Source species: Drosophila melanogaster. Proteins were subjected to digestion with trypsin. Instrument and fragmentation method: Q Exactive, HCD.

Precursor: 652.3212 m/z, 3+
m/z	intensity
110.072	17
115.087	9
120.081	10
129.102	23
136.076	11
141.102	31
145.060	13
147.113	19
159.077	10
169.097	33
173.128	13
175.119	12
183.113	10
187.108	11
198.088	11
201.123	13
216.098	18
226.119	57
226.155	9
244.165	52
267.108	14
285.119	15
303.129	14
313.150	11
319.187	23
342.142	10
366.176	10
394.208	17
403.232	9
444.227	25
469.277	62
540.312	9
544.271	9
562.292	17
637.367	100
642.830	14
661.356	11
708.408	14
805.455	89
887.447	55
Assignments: 147.113: y1+, 244.165: y2+, 469.277: y4+, 540.312: y5+, 637.367: y6+, 319.187: y6++, 708.408: y7+, 805.455: y8+, 403.232: y8++, 145.060: b2+, 129.102: y1-H2O+, 226.155: y2-H2O+, 226.119: b3-H2O+, 313.150: b4-H2O+, 141.102: internal PA-CO, 159.077: internal SA, 169.097: internal PA, 187.108: internal SV, 198.088: internal NT-H2O, 216.098: internal NT, 285.119: internal SNT-H2O, 303.129: internal SNT, 394.208: internal PAPQ
Proposed sequence: GSVSAGSGSASSNTPAPAPQPK - 90%
Mods: none
Elemental formula: C80H131N25O32
Calculated mass: 1953.9392 Da
Error: +1.3 ppm
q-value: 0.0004
Protein match: Chromatin-remodeling complex ATPase chain Iswi (Iswi, Q24368)
Organism: Drosophila melanogaster
Precursor neutral mass: 1953.942 Da
Order not fixed by the main ion series: G1-S2, V3-T14, P19-Q20